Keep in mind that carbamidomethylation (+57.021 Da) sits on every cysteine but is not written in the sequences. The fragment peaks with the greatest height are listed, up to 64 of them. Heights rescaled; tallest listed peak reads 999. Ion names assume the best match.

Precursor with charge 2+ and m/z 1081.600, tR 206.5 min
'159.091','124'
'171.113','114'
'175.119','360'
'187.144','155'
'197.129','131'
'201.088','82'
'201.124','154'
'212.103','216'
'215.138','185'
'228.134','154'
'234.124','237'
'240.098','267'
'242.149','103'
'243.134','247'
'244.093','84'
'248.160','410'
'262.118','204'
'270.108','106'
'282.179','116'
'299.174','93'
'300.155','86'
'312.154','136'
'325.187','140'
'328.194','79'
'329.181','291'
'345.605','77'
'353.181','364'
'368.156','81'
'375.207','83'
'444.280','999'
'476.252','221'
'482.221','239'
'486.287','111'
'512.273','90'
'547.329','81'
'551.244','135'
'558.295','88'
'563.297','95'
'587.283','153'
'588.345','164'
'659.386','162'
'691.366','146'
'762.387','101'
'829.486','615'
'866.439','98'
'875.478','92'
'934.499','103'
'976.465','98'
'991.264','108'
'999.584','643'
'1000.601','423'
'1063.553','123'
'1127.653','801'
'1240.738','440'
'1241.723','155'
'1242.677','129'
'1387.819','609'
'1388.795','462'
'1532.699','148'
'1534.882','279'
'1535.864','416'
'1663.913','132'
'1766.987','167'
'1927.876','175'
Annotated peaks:
ion	m/z
y1+	175.119
y6+	588.345
y7+	659.386
y9+	829.486
y11+	999.584
y12+	1127.653
y13+	1240.738
y14+	1387.819
y15+	1534.882
b2+	171.113
b3+	300.155
int(GLG)	228.134
int(GLA)	242.149
int(SLQ)	329.181
int(SLQF)	476.252
Candidates, best first:
- VAESLQFFIQGLGLAGGLVSR	0.99
Modifications: none
Molecular formula: C99H160N26O28
Calculated mass: 2161.1895 Da
Matched intensity: 36%
Protein's organism: Schistosoma mansoni

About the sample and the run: The sample was obtained from Schistosoma mansoni. Experimental condition: material: male posterior third (back end); time: adult, 45 days after mouse infection; sex: male. The protein sample was treated with trypsin for digestion.